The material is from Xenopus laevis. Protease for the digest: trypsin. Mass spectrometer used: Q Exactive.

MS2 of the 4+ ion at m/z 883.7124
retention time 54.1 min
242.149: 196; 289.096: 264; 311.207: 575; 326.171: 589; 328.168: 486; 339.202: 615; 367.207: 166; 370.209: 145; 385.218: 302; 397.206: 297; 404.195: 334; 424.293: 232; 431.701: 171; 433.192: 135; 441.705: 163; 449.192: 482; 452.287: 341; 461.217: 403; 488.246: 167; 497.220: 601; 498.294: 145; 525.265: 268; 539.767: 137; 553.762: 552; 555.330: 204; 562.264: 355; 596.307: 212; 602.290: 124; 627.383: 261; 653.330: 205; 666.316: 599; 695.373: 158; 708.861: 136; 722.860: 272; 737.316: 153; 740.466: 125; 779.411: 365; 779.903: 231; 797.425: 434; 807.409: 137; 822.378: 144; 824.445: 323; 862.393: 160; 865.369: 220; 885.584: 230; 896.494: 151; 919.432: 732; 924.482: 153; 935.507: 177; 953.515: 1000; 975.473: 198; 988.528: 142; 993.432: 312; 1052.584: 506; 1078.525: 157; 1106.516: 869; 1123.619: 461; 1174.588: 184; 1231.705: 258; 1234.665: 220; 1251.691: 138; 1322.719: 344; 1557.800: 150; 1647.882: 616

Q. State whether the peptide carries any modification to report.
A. No reportable modification.

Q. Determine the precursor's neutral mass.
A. Subtract 1.00728 from the m/z and multiply the result by 4: 3530.820 Da.

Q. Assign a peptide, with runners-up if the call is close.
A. MPFHSHQQLPAGILPMVPEVAQAVGVNQGLHTK
Conf.: firm, 99%

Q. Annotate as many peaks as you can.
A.
- internal QL, 242.149
- internal VPE, 326.171
- internal PMV, 328.168
- internal QLP, 339.202
- y3-H2O, 367.207
- internal QQL, 370.209
- y3, 385.218
- internal PEVA, 397.206
- b7^2, 433.192
- internal PAGIL, 452.287
- b8^2, 497.220
- internal PEVAQ, 525.265
- b9^2, 553.762
- y5, 555.330
- internal PEVAQA, 596.307
- b10^2, 602.290
- internal PMVPEV, 653.330
- b12^2, 666.316
- b13^2, 722.860
- b6, 737.316
- b14^2, 779.411
- y7, 797.425
- y16^2, 824.445
- b7, 865.369
- y8, 896.494
- y9-H2O, 935.507
- y9, 953.515
- b8, 993.432
- y10, 1052.584
- a9, 1078.525
- b9, 1106.516
- y11, 1123.619
- y12-NH3, 1234.665
- y12, 1251.691
- y13, 1322.719
- b14, 1557.800
- y16, 1647.882

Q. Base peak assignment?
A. The identity of the m/z 953.515 peak is y9: the last 9 residues (GVNQGLHTK), charge 1+.

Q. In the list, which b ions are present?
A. b6, b7, b8, b9, b10, b12, b13 and b14.